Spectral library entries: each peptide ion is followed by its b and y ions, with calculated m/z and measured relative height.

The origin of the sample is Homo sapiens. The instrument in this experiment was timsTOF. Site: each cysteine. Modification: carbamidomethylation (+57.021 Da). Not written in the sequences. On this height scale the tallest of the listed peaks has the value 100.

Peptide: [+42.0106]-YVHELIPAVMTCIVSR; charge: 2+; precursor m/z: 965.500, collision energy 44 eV
-----
735.382; 30 <y_6>
965.491; 49 <y_8>
965.509; 100 <b_8>
1133.581; 31 <y_10>
1246.665; 19 <y_11>
1359.749; 24 <y_12>
-----

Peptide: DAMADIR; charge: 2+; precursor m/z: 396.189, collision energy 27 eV
-----
288.203; 100 <y_2>
318.112; 23 <b_3>
389.149; 24 <b_4>
403.230; 28 <y_3>
474.267; 19 <y_4>
617.260; 12 <b_6>
-----

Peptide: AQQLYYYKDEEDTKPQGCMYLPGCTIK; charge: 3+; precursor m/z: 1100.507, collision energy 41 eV
-----
260.197; 99 <y_2>
675.349; 100 <y_6>
762.854; 22 <y_13^2>
877.425; 66 <y_15^2>
930.436; 88 <b_7>
999.460; 71 <y_17^2>
1063.981; 79 <y_18^2>
1175.012; 25 <b_19^2>
1242.568; 42 <y_10>
1348.606; 44 <y_22^2>
1647.717; 44 <b_13>
-----

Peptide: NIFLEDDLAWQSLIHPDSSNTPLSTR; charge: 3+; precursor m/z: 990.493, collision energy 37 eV
-----
375.203; 69 <b_3>
488.287; 95 <b_4>
617.329; 92 <b_5>
656.318; 82 <y_12^2>
712.860; 99 <y_13^2>
732.356; 100 <b_6>
769.402; 69 <y_14^2>
812.918; 93 <y_15^2>
960.467; 59 <b_8>
1119.561; 46 <y_20^2>
1177.075; 71 <y_21^2>
1217.584; 41 <b_10>
1241.596; 23 <y_22^2>
1298.138; 51 <y_23^2>
1371.672; 72 <y_24^2>
-----

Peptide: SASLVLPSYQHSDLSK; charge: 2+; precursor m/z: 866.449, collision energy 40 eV
-----
234.145; 59 <y_2>
359.193; 43 <b_4>
458.261; 100 <b_5>
462.256; 23 <y_4>
549.288; 27 <y_5>
571.345; 29 <b_6>
668.398; 39 <b_7>
686.347; 17 <y_6>
814.405; 34 <y_7>
918.493; 17 <b_9>
977.469; 20 <y_8>
1046.552; 19 <b_10>
1161.553; 61 <y_10>
1274.638; 24 <y_11>
1373.706; 21 <y_12>
-----

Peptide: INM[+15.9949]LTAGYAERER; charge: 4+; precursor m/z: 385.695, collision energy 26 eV
-----
295.156; 100 <y_4^2>
589.301; 92 <b_5>
589.305; 60 <y_4>
660.339; 57 <b_6>
660.342; 26 <y_5>
-----

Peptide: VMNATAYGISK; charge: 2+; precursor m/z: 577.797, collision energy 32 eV
-----
231.116; 39 <b_2>
234.145; 26 <y_2>
404.250; 19 <y_4>
567.314; 19 <y_5>
638.351; 22 <y_6>
739.398; 56 <y_7>
751.344; 26 <b_7>
810.436; 31 <y_8>
924.479; 100 <y_9>
1055.519; 24 <y_10>
-----

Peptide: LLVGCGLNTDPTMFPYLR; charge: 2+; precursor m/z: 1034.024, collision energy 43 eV
-----
227.175; 26 <b_2>
288.203; 14 <y_2>
326.244; 24 <b_3>
383.265; 17 <b_4>
451.266; 22 <y_3>
543.296; 27 <b_5>
548.319; 100 <y_4>
600.317; 26 <b_6>
695.388; 67 <y_5>
713.401; 33 <b_7>
826.428; 34 <y_6>
827.444; 27 <b_8>
927.476; 22 <y_7>
928.492; 30 <b_9>
1024.528; 31 <y_8>
1043.519; 23 <b_10>
1139.555; 15 <y_9>
1140.572; 24 <b_11>
1240.603; 37 <y_10>
1241.620; 21 <b_12>
1354.646; 34 <y_11>
1372.660; 15 <b_13>
1519.728; 21 <b_14>
1524.752; 8 <y_13>
1684.782; 9 <y_14>
-----

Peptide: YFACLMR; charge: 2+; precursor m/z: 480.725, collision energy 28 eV
-----
306.159; 15 <y_2>
311.139; 5 <b_2>
419.243; 11 <y_3>
579.274; 12 <y_4>
650.311; 100 <y_5>
797.380; 28 <y_6>
-----

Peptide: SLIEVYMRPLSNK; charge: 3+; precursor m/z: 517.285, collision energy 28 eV
-----
314.207; 24 <b_3>
504.768; 100 <y_8^2>
554.303; 41 <y_9^2>
558.325; 31 <y_5>
618.824; 65 <y_10^2>
675.366; 81 <y_11^2>
714.426; 61 <y_6>
731.908; 61 <y_12^2>
845.466; 18 <y_7>
992.523; 27 <b_8>
1008.530; 32 <y_8>
1089.576; 60 <b_9>
1107.598; 20 <y_9>
-----

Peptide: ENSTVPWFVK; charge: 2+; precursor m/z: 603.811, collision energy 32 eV
-----
244.093; 24 <b_2>
331.125; 7 <b_3>
393.250; 21 <y_3>
432.173; 10 <b_4>
531.241; 10 <b_5>
579.329; 11 <y_4>
676.382; 100 <y_5>
775.450; 24 <y_6>
814.373; 8 <b_7>
876.498; 52 <y_7>
963.530; 23 <y_8>
1077.573; 5 <y_9>
-----

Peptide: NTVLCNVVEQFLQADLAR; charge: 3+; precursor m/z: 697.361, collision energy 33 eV
-----
216.098; 24 <b_2>
315.166; 28 <b_3>
337.185; 33 <y_6^2>
359.240; 22 <y_3>
393.727; 27 <y_7^2>
428.250; 13 <b_4>
474.267; 100 <y_4>
545.304; 69 <y_5>
588.281; 12 <b_5>
595.812; 19 <y_10^2>
645.346; 22 <y_11^2>
673.363; 58 <y_6>
694.880; 12 <y_12^2>
702.324; 22 <b_6>
751.902; 14 <y_13^2>
786.447; 33 <y_7>
801.392; 66 <b_7>
900.461; 12 <b_8>
933.515; 70 <y_8>
1029.503; 17 <b_9>
1061.574; 32 <y_9>
1157.562; 22 <b_10>
1190.616; 16 <y_10>
1289.685; 12 <y_11>
1304.630; 27 <b_11>
1417.714; 11 <b_12>
-----

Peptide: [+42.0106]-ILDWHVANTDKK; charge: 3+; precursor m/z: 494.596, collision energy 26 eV
-----
275.208; 67 <y_2>
338.685; 72 <y_6^2>
354.179; 62 <b_5^2>
384.213; 43 <b_3>
439.232; 53 <b_7^2>
456.749; 56 <y_8^2>
549.788; 52 <y_9^2>
604.291; 34 <b_10^2>
605.325; 36 <y_5>
607.302; 100 <y_10^2>
663.844; 86 <y_11^2>
676.362; 43 <y_6>
707.351; 49 <b_5>
775.431; 46 <y_7>
806.420; 17 <b_6>
912.490; 14 <y_8>
1092.547; 21 <b_9>
1213.596; 12 <y_10>
-----